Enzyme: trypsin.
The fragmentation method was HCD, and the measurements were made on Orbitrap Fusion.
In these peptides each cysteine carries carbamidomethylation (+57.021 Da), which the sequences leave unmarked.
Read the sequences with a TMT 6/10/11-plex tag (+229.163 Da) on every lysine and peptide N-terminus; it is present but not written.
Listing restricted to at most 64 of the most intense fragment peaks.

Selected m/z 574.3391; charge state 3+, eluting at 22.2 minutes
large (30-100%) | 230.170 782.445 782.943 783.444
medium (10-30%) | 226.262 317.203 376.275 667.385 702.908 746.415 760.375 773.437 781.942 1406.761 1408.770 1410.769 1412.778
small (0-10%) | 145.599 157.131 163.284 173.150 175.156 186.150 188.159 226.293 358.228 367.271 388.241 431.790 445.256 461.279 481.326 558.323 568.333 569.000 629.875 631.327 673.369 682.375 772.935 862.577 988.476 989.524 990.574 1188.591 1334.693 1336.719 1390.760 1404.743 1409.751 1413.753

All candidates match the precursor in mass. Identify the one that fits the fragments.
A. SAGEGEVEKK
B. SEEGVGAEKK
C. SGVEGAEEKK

Answer: A

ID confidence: 99%
Interpreted peaks: whole tag = 230.170 | b1 = 317.203 | y2++ = 367.271 | y1 = 376.275 | b2 = 388.241 | y3++ = 431.790 | b3 = 445.256 | y4++ = 481.326 | precursor-H2O+++ = 568.333 | y7-H2O++ = 629.875 | b5 = 631.327 | y8++ = 667.385 | b9++ = 673.369 | y9++ = 702.908 | b6 = 760.375 | y3 = 862.577 | b8 = 988.476